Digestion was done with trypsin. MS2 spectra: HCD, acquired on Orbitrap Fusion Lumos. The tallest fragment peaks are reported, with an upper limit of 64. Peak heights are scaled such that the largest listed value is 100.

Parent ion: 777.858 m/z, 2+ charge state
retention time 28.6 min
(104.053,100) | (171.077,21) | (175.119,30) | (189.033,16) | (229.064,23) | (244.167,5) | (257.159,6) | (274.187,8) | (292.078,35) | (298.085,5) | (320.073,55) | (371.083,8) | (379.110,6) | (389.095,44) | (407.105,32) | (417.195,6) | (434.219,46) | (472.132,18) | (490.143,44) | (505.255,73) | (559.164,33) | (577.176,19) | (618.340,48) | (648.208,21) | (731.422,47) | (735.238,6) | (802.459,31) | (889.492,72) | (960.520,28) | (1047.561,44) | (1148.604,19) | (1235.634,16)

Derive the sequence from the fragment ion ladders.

Precursor m/z = 777.858, charge = 2+, neutral mass = 1553.701 Da.

Reading from the C-terminal end, the y series starts at water plus a proton (19.018):
y1 175.119: +156.101 = R
y2 274.187: +99.068 = V
y3 434.219: +160.032 = C(+57.02)
y4 505.255: +71.036 = A
y5 618.340: +113.085 = L/I
y6 731.422: +113.082 = L/I
y7 802.459: +71.037 = A
y8 889.492: +87.033 = S
y9 960.520: +71.028 = A
y10 1047.561: +87.041 = S
y11 1148.604: +101.043 = T
y12 1235.634: +87.030 = S
MH+ exceeds the last y ion by 319.07, corresponding to a gap, not read here

The b series is read from the N-terminus and starts from a proton (1.007):
b1 189.033: +188.026 = C(+57.02) with the terminal +27.99
b2 320.073: +131.040 = M
b3 407.105: +87.032 = S

(fo)-C(cam)MSTSASALLAC(cam)VR matches; calculated mass 1553.700 Da. The ladders do not distinguish L from I.

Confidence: 90%
Peaks accounted for: y1 +R at 175.119, y2 +V at 274.187, y3 +C(cam) at 434.219, y4 +A at 505.255, y5 +L at 618.340, y6 +L at 731.422, y7 +A at 802.459, y8 +S at 889.492, y9 +A at 960.520, y10 +S at 1047.561, y11 +T at 1148.604, y12 +S at 1235.634, b1 +(fo)-C(cam) at 189.033, b2 +M at 320.073, b3 +S at 407.105, y2-NH3 at 257.159, y3-NH3 at 417.195, b3-H2O at 389.095, b4-H2O at 490.143, b5-H2O at 577.176, b6-H2O at 648.208, b7-H2O at 735.238, a2 at 292.078, a3 at 379.110, imm M at 104.053